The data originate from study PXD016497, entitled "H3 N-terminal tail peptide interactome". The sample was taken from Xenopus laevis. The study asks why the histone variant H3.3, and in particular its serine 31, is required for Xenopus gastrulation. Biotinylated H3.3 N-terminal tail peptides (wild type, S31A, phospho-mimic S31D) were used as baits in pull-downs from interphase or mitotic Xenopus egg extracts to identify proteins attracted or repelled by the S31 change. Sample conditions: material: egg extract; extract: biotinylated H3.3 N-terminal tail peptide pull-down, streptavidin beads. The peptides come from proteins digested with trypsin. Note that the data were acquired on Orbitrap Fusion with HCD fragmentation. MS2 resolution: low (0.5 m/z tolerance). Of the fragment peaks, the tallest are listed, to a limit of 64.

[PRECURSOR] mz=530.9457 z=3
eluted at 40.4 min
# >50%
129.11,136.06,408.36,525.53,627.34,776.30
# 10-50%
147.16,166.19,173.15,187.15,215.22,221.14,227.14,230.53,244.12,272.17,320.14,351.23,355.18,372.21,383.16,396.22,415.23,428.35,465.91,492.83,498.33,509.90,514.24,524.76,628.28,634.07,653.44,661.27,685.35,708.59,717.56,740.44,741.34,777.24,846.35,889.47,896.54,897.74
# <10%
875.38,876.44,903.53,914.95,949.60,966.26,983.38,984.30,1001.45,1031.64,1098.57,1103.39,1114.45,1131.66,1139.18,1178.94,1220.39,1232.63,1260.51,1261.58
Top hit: REVFEDILEERR
Probability correct: 98%
Calculated monoisotopic mass: 1589.8162 Da; Error: -0.6 ppm; Bonds covered: 6 of 11; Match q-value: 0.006; Observed mass: 1589.815 Da; Residues whose order the peaks leave open: R1-E2, V3-E5, L8-E9
Peak labels: 408.36 -> y(6)^2+ | 776.30 -> b(6) | 129.11 -> a(1) | 514.24 -> b(4)-H2O | 166.19 -> y(2)^2+ | 777.24 -> b(6) 13C | 492.83 -> b(8)-H2O^2+ | 465.91 -> y(7)^2+ | 685.35 -> y(5)-NH3 | 661.27 -> b(5) | 653.44 -> y(10)^2+ | 889.47 -> b(7) | 1260.51 -> b(10) | 1114.45 -> b(9)-NH3 | 1131.66 -> b(9)